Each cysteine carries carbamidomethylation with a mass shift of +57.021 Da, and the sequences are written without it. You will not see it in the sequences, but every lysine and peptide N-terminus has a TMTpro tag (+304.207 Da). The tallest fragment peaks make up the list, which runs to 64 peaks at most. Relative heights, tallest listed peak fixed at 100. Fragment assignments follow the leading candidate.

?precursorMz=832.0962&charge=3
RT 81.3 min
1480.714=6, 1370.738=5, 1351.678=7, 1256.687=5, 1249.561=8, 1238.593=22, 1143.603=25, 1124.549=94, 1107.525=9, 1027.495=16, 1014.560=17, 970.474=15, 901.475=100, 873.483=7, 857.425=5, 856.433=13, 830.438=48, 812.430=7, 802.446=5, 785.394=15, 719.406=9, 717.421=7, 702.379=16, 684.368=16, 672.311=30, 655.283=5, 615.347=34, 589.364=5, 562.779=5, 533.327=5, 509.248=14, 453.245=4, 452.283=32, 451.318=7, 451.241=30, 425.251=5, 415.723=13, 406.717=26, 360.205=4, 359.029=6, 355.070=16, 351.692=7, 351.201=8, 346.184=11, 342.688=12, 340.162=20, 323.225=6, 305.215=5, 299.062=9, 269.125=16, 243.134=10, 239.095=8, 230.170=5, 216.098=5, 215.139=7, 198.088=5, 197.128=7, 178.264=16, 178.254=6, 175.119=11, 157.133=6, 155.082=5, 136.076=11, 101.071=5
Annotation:
  101.071 imm Q
  136.076 imm Y
  155.082 PG internal
  175.119 y1
  198.088 SQ-18 internal
  215.139 IE-28 internal
  216.098 SQ internal
  243.134 IE internal
  269.125 NPG internal
  305.215 intact tag
  340.162 PGNA internal
  346.184 y3
  452.283 b1
  453.245 PGNAI internal
  509.248 y4
  562.779 y10^2
  615.347 b2
  655.283 y5-17
  672.311 y5
  684.368 b3-18
  702.379 b3
  785.394 y6
  802.446 a4
  812.430 b4-18
  830.438 b4
  856.433 y7
  873.483 a5
  901.475 b5
  970.474 y8
  1014.560 b6
  1027.495 y9
  1107.525 y10-17
  1124.549 y10
  1143.603 b7
  1238.593 y11
  1256.687 b8
  1351.678 y12
  1370.738 b9
  1480.714 y13
Best match: FYSQAIELNPGNAIYYGNR, almost certain, 99%
Mods: only the fixed ones
Precursor mass error: +2.2 ppm
Bond coverage: 17 of 18
Protein: Serine/threonine-protein phosphatase 5 (Ppp5c, Q60676)
Position in protein: 50-68
Species: Mus musculus
Measured neutral mass: 2493.267 Da
Residues the ladder does not order: G17-N18

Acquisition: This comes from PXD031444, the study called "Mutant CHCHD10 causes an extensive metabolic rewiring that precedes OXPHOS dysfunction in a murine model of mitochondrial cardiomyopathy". The sample material stems from Mus musculus. The sample: material: heart. The proteins had been digested by trypsin. Instrument used: Orbitrap Fusion Lumos. Fragmentation used: HCD.